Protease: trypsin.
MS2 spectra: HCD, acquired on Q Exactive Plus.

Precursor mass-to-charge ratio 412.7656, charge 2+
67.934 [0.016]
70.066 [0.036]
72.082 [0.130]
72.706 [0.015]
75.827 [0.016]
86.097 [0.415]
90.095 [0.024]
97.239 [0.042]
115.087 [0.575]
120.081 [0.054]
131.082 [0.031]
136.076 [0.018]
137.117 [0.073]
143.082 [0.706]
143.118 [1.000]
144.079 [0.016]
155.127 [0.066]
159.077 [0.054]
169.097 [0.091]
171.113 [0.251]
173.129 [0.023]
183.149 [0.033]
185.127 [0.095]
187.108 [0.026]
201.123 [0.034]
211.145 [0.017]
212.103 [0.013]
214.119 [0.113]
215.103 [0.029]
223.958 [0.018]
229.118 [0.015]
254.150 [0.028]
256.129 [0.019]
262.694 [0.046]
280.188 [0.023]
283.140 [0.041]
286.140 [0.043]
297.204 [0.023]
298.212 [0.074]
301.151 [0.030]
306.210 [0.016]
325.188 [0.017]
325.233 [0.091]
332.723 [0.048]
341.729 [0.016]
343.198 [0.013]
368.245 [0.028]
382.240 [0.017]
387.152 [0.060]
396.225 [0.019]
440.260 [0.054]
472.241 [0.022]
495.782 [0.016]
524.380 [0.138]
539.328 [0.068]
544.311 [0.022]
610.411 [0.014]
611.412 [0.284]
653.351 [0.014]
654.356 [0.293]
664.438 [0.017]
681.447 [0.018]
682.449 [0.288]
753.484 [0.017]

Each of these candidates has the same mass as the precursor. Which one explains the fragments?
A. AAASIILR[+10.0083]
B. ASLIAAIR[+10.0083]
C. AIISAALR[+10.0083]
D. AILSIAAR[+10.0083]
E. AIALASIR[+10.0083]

Answer: A
Tally of matched b and y ions: 12 for A, 4 for B, 3 for C, 3 for D and 3 for E.

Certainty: firm
Assignments: y1+ +R[+10.0083] = 185.127, y2+ +L = 298.212, y4+ +II = 524.380, y4++ = 262.694, y5+ +S = 611.412, y5++ = 306.210, y6+ +A = 682.449, y6++ = 341.729, y7+ +A = 753.484, b2+ +AA = 143.082, b3+ +A = 214.119, b4+ +S = 301.151, y5-H2O++ = 297.204, y6-H2O+ = 664.438, y6-H2O++ = 332.723, y7-H2O++ = 368.245, b4-H2O+ = 283.140, b5-H2O+ = 396.225, a2+ = 115.087, int. AS-CO = 131.082, int. AS = 159.077, int. SI-CO = 173.129, int. SI = 201.123, int. AASI = 343.198, L/I immonium = 86.097